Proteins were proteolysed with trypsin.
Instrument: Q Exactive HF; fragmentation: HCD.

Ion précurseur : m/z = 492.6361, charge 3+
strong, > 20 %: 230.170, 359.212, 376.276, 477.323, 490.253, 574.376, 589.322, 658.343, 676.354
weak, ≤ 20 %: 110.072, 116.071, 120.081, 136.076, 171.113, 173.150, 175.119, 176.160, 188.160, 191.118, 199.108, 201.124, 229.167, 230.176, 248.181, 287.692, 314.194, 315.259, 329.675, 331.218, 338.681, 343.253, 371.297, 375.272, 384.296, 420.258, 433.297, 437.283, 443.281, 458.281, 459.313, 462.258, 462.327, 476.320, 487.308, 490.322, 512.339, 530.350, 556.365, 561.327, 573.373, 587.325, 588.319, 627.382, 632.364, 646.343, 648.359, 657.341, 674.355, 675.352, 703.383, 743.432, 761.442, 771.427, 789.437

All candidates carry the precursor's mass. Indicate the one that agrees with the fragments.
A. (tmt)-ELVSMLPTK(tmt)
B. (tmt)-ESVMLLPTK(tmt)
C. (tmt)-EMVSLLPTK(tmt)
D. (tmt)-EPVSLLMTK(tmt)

C = (tmt)-EMVSLLPTK(tmt).

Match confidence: 0.99
Fragment assignments: internal-PT-CO 171.113, internal-PT 199.108, internal-SL 201.124, whole tag 230.170, y3^2+ 287.692, a1 331.218, b1 359.212, y1 376.276, y2-H2O 459.313, a2 462.258, y2 477.323, b2 490.253, y3-H2O 556.365, a3 561.327, y3 574.376, b3 589.322, a4 648.359, b4-H2O 658.343, b4 676.354, a5 761.442, b5-H2O 771.427, b5 789.437